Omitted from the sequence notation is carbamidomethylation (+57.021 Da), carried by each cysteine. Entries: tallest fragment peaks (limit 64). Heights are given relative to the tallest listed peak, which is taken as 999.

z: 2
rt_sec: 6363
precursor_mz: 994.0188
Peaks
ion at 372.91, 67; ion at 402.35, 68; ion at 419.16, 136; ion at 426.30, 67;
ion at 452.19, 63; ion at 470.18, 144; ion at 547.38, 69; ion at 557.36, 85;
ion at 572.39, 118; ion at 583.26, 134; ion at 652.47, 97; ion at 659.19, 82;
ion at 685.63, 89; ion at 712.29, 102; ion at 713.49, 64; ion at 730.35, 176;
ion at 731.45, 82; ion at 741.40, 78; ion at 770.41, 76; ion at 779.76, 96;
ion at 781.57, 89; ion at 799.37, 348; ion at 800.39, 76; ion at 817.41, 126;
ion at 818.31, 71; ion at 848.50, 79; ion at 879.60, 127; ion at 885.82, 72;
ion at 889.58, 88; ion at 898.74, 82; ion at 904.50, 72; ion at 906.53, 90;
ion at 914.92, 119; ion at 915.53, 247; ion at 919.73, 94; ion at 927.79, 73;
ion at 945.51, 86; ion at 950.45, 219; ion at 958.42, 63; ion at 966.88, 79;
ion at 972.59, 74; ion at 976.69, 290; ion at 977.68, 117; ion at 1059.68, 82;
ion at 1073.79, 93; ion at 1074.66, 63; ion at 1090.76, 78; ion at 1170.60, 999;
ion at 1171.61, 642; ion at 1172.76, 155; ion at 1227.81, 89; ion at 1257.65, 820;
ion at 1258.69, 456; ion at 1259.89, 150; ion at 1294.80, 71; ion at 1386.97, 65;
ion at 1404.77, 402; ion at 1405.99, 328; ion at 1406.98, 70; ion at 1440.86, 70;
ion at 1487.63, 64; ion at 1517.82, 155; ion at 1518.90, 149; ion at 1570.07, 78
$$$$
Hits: {"ASPDVIFSPGMDVVVAAGVR": 0.99}
Modified residues: none | Calculated monoisotopic mass: 1986.0244 Da | Error: -0.7 ppm | Cleavages seen: 9 of 19 | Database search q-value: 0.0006 | From protein: Transporter (MXAN_6976, Q1CWY2) | Location: 227-246 | Taxon: Myxococcus xanthus | Cleavage: one end was not made by the enzyme | Order taken from the database: P3-V5, P9-D12, V15-A16, A17-R20
Peak labels: 402.35 -> y4, 452.19 -> b5-H2O, 470.18 -> b5, 572.39 -> y6, 583.26 -> b6, 712.29 -> b7-H2O, 730.35 -> b7, 731.45 -> b7 iso1, 770.41 -> y8, 799.37 -> b8-H2O, 800.39 -> b8-H2O iso1, 817.41 -> b8, 818.31 -> b8 iso1, 914.92 -> y18 2+, 958.42 -> y19 2+, 1170.60 -> y12, 1171.61 -> y12 iso1, 1257.65 -> y13, 1258.69 -> y13 iso1, 1404.77 -> y14, 1517.82 -> y15, 1518.90 -> y15 iso1

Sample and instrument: The sample was obtained from Myxococcus xanthus DK 1622. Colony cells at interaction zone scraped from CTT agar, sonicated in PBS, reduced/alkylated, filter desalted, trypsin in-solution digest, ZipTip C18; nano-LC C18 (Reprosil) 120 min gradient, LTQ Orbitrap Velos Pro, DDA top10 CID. Sample conditions: strain: DK1622; material: colony cells from interaction zone; medium: CTT agar (1.5%); pairing: wild type with wild type (non-boundary); genotype: wild type. The sample was digested using trypsin. Which instrument and fragmentation? LTQ Orbitrap Velos and CID. Expect fragment mass errors of up to 0.5 m/z.